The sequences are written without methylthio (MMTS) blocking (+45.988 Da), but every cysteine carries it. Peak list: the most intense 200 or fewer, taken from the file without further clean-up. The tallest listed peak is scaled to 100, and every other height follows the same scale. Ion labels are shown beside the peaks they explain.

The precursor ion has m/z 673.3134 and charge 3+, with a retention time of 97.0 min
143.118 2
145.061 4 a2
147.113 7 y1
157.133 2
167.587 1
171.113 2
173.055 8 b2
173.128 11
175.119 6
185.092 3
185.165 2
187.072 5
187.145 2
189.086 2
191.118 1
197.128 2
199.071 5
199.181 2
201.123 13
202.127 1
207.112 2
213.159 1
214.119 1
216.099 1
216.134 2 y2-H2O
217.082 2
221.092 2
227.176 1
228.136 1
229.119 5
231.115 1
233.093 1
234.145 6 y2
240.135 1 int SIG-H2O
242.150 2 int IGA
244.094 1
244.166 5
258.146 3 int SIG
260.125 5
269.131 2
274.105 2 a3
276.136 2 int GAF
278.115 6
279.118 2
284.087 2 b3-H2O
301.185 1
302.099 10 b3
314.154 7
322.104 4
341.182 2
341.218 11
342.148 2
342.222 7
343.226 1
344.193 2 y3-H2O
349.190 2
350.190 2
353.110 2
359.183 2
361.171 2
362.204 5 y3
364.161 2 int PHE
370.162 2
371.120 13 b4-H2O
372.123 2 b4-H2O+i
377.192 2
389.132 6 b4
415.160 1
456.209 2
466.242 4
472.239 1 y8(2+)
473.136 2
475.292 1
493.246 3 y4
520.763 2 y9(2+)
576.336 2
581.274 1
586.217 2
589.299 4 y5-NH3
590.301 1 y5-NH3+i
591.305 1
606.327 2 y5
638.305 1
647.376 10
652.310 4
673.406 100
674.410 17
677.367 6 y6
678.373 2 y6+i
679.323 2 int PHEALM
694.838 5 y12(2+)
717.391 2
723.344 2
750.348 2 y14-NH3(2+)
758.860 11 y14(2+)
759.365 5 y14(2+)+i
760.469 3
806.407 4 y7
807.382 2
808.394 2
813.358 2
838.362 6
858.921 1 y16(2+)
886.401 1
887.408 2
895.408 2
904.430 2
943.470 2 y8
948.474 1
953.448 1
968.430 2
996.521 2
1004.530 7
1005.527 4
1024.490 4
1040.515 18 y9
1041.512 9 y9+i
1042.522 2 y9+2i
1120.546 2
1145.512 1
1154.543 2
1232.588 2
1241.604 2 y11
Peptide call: DGESIGAFSNPHEALMQSK
Estimated confidence: firm
Other candidates: none close
PTMs: none | Elemental formula: C85H132N24O31S | Monoisotopic mass: 2016.9211 Da | Mass error: -1.4 ppm | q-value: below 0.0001 | Protein match: Probable GTPase-activating protein GYL1 (GYL1, Q04322) | Protein's organism: Saccharomyces cerevisiae | Order taken from the database: D1-G2, G6-A7, S9-N10

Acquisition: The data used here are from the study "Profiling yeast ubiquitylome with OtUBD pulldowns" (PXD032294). Derived from Saccharomyces cerevisiae. Sample conditions: material: whole cell lysate, affinity pulldown eluate; medium: YPD; time: mid-exponential phase. The proteins had been digested by trypsin. MS/MS acquired on Q Exactive.